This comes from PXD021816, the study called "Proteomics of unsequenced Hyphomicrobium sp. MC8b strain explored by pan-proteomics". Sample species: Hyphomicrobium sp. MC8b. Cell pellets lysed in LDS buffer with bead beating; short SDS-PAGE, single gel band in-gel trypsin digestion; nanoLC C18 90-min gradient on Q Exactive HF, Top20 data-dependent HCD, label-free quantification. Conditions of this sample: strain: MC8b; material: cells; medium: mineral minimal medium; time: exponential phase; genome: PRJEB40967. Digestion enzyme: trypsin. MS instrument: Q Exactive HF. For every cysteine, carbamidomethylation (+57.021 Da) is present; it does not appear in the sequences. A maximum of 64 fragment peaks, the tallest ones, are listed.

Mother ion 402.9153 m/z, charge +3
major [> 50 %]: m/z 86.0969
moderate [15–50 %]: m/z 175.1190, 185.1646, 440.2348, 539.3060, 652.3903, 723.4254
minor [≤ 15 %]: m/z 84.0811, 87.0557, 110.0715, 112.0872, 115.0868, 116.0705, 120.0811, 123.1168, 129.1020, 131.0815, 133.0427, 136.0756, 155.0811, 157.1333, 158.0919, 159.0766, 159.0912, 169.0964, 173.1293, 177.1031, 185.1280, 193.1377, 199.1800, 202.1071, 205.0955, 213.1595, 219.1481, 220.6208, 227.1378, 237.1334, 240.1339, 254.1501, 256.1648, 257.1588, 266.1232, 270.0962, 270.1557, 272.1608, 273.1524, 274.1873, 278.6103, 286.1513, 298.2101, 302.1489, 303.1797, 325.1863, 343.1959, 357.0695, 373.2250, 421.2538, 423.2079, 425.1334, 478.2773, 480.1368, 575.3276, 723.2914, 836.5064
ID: LVSALALVHQR
Certainty: near certain
Elemental formula: C54H95N17O14
Monoisotopic mass: 1205.7244 Da
Mass error: -0.3 ppm
Share of listed intensity explained: 81%
Protein match: Glutamate synthase [NADPH] large chain (SAMN04488557_0569, A0A1I7MWJ5)
Measured neutral mass: 1205.724 Da
Residues the ladder does not order: L1-V2, S3-A4
Peak annotations:
175.12: y1
303.18: y2
440.23: y3
220.62: y3++
539.31: y4
270.16: y4++
652.39: y5
723.43: y6
836.51: y7
213.16: b2
158.09: y1-NH3
286.15: y2-NH3
423.21: y3-NH3
185.16: a2
131.08: int. SA-CO
157.13: int. AL-CO
159.08: int. SA
185.13: int. AL
237.13: int. VH
254.15: int. SAL-H2O
256.16: int. ALA
266.12: int. HQ
272.16: int. SAL
298.21: int. LAL
343.20: int. SALA
421.25: int. ALVH
478.28: int. LVHQ
86.10: imm. L/I
110.07: imm. H
112.09: imm. R-NH3